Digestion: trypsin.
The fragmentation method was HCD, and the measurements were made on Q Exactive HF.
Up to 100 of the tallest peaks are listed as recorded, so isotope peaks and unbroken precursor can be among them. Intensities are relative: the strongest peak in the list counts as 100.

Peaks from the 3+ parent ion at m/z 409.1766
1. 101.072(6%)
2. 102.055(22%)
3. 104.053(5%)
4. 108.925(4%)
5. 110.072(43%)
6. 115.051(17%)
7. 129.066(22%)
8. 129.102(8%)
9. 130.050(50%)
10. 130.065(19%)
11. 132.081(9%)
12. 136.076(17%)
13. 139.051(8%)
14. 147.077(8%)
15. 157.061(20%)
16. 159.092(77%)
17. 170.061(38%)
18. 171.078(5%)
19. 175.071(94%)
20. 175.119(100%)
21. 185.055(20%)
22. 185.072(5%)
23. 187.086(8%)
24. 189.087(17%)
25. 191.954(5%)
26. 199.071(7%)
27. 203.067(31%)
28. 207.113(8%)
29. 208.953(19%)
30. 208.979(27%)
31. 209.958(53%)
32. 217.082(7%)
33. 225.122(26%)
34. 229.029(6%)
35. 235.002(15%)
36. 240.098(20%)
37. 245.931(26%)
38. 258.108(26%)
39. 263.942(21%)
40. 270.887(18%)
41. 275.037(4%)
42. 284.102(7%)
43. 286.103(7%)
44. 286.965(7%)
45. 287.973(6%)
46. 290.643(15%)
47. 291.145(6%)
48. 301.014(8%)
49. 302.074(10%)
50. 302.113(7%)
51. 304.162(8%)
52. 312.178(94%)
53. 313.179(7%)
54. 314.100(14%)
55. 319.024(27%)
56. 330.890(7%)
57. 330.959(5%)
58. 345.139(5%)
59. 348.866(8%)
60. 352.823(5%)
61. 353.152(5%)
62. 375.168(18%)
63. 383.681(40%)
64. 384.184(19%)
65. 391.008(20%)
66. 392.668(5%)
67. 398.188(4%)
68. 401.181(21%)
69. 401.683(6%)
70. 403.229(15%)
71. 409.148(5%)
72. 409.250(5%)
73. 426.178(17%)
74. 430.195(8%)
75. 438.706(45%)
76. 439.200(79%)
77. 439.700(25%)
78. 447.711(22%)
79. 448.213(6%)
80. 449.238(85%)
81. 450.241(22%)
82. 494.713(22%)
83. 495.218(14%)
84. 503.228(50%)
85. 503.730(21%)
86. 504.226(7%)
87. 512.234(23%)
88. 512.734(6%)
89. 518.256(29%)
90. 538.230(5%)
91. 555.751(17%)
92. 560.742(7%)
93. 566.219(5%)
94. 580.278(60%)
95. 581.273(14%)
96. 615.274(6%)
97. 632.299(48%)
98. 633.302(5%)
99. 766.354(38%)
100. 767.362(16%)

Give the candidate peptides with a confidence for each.
DSEQWMHHR (99%)

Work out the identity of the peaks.
y1 175.12 | y2 312.18 | y3 449.24 | y3^2 225.12 | y4 580.28 | y4^2 290.64 | y5 766.35 | y5^2 383.68 | y6^2 447.71 | y7^2 512.23 | y8^2 555.75 | b2 203.07 | y5-NH3^2 375.17 | y6-NH3^2 439.20 | y7-H2O^2 503.23 | b2-H2O 185.06 | b3-H2O 314.10 | a2 175.07 | int(SE-CO) 189.09 | int(SE-H2O) 199.07 | int(SE) 217.08 | int(EQ-H2O) 240.10 | int(EQ) 258.11 | int(SEQ) 345.14 | imm. Q 101.07 | imm. E 102.06 | imm. M 104.05 | imm. H 110.07 | imm. W 159.09 | y4^2 M+1 291.15 | y2 M+1 313.18 | y5^2 M+1 384.18 | y6-NH3^2 M+1 439.70 | y6^2 M+1 448.21 | y3 M+1 450.24 | y7-H2O^2 M+1 503.73 | y7^2 M+1 512.73 | y5 M+1 767.36